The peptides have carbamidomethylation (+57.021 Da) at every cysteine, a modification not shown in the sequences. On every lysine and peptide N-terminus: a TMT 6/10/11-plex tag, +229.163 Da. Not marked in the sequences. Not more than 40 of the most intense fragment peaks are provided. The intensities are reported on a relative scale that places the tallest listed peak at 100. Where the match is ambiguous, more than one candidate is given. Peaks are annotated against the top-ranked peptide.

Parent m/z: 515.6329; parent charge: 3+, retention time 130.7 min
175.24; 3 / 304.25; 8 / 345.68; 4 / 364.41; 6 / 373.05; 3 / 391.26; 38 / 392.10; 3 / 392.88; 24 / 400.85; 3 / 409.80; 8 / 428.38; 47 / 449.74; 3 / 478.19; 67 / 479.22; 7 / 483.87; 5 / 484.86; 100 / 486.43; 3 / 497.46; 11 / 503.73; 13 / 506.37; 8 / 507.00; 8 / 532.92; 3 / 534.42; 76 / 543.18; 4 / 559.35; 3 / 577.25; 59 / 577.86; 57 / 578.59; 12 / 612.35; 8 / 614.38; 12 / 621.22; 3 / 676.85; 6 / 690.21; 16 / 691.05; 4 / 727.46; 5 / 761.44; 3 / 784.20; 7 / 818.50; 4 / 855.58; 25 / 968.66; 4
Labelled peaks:
b8++ 484.86
b9++ 534.42
y4 478.19
y5 577.25
b10++ 577.86
b7++ 428.38
y3 391.26
b7 855.58
b6++ 392.88
y6 690.21
b4 614.38
b11-H2O++ 612.35
y8++ 409.80
y2 304.25
y4 isotope 479.22
b12-H2O++ 676.85
b5 727.46
y8 818.50
y6 isotope 691.05
b3 543.18
b8 968.66
y6++ 345.68
y5-H2O 559.35
y1 175.24
y8-H2O++ 400.85
y3 isotope 392.10
y7 761.44
Assignment: ALEALGALVSSER
P(correct): 99%
Lower-ranked matches: none
Calculated monoisotopic mass: 1543.8773 Da; Matched intensity: 87%; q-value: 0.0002; From protein: ATP-dependent RNA helicase DDX51 (PAPYR_6719, A0ABQ8UEL2); Species: Paratrimastix pyriformis; Order not shown by the fragments: A1-E3

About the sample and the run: Material from Paratrimastix pyriformis was analysed. The sample: material: cells; tmt channels: differential centrifugation subcellular fractions (LOPIT). Proteolytic enzyme: trypsin. The instrument in this experiment was Orbitrap Fusion; ions were fragmented by CID. The fragment scans are low resolution (about ±0.5 m/z).